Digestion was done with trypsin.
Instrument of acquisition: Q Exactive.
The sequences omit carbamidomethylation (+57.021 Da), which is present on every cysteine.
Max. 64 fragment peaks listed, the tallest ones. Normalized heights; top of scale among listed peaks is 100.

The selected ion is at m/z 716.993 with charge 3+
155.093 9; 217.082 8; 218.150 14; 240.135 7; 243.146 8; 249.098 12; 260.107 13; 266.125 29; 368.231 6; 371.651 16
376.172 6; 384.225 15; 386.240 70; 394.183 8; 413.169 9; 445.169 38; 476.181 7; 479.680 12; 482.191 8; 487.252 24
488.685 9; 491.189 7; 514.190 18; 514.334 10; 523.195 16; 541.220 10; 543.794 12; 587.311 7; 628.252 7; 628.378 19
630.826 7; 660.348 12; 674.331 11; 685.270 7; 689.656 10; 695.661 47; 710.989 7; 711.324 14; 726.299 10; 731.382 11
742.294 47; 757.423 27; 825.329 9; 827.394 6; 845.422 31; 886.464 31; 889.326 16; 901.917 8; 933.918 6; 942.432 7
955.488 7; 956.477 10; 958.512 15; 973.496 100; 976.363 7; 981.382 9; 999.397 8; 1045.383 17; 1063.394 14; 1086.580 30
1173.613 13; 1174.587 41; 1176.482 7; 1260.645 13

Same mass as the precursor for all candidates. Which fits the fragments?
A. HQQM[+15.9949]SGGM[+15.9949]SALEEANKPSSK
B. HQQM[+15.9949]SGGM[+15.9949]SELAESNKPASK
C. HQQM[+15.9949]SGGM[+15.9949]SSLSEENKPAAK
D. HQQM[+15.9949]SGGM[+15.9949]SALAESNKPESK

C, which is HQQM[+15.9949]SGGM[+15.9949]SSLSEENKPAAK. Series b and y, matched ions: 18 for A, 17 for B, 28 for C and 16 for D.

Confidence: very strong, 99%
Peak identities:
973.496,y9
386.240,y4
695.661,parent-CH4SO+++
742.294,b7
445.169,b8++
886.464,y8
1086.580,y10
266.125,b2
757.423,y7
487.252,y9++
628.378,y6
1045.383,b10-H2O
371.651,b7++
889.326,b8
218.150,y2
1063.394,b10
711.324,parent-NH3+++
1260.645,y12
1173.613,y11
543.794,y10++
249.098,b2-NH3
479.680,b9-H2O++
541.220,b4
514.334,y5
956.477,y9-NH3
825.329,b8-CH4SO
488.685,b9++
394.183,b3
217.082,int. SE
999.397,b10-CH4SO
243.146,int. NK
955.488,y9-H2O
630.826,y12++
587.311,y11++
491.189,int. QQM[+15.9949]S
240.135,int. PAA
976.363,b9
710.989,parent-H2O+++
685.270,b6
628.252,b5
942.432,y18++
1176.482,b11
933.918,y18-NH3++
376.172,b3-H2O
368.231,y4-H2O
Probable co-eluting peptide: MQSEINASAQQAR, 2+, precursor 717.34. Ions: b2 260.107, b4 476.181, y6 660.348, y7 731.382, y8 845.422, y9 958.512, y11 1174.587